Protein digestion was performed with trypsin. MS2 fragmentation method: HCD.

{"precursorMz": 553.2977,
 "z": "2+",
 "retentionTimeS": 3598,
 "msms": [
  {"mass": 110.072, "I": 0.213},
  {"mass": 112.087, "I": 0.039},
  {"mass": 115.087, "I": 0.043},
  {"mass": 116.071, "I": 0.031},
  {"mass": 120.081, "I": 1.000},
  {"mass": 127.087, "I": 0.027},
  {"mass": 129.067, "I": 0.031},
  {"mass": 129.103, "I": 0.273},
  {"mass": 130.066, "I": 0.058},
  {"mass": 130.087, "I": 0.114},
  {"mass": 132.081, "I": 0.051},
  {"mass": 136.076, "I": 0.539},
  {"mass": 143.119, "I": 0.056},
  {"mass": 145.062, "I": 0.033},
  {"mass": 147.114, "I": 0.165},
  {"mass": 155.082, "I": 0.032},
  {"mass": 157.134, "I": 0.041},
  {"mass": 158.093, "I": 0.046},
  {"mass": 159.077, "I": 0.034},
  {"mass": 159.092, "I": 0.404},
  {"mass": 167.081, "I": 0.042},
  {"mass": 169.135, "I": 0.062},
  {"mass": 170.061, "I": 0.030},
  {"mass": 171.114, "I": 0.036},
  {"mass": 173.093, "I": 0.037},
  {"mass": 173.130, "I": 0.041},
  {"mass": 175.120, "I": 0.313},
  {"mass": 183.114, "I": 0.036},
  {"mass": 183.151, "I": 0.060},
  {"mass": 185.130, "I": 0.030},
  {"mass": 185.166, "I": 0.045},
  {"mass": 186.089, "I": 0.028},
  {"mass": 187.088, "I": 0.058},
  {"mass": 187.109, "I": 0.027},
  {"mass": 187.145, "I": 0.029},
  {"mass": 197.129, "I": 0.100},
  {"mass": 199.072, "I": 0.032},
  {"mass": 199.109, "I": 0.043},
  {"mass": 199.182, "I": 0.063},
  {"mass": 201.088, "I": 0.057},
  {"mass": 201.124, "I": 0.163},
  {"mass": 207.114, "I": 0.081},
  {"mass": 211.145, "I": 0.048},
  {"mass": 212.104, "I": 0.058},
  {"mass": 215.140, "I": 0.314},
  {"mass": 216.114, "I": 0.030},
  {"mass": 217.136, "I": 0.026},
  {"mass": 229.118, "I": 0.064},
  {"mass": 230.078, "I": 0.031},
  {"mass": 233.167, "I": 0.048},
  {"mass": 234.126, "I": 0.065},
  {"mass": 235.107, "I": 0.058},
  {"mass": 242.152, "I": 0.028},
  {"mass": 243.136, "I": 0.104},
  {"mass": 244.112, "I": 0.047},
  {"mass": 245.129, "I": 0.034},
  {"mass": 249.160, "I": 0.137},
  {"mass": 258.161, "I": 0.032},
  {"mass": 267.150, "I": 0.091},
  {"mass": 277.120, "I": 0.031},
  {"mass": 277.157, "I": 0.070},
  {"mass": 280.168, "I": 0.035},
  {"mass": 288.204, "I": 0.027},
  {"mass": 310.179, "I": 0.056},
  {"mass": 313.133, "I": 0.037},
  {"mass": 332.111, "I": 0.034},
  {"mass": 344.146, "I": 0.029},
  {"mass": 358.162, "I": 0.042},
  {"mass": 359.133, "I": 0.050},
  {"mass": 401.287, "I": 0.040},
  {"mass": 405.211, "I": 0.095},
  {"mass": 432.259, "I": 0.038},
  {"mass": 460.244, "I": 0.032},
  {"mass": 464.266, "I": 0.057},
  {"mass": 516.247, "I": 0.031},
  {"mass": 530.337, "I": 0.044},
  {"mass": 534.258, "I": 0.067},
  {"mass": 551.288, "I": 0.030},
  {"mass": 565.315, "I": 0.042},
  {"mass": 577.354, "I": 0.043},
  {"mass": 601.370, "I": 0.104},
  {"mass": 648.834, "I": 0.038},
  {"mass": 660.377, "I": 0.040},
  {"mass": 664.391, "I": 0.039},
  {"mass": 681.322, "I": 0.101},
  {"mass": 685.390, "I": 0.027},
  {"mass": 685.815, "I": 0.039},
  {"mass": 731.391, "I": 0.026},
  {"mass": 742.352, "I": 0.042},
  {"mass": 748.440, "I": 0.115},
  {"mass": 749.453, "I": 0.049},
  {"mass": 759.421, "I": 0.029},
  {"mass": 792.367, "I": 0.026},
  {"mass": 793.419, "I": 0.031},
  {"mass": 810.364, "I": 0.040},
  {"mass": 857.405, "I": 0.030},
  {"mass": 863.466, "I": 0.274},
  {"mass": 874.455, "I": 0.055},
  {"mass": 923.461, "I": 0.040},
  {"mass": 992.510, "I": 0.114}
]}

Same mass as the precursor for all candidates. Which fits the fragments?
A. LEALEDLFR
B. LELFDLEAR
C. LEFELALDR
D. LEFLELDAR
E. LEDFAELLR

The answer is LEDFAELLR, option E.

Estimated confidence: 99%
Fragment ions:
175.12,y1
288.20,y2
401.29,y3
530.34,y4
601.37,y5
748.44,y6
863.47,y7
992.51,y8
243.14,b2
358.16,b3
158.09,y1-NH3
215.14,a2
112.09,R-NH3 immonium
120.08,F immonium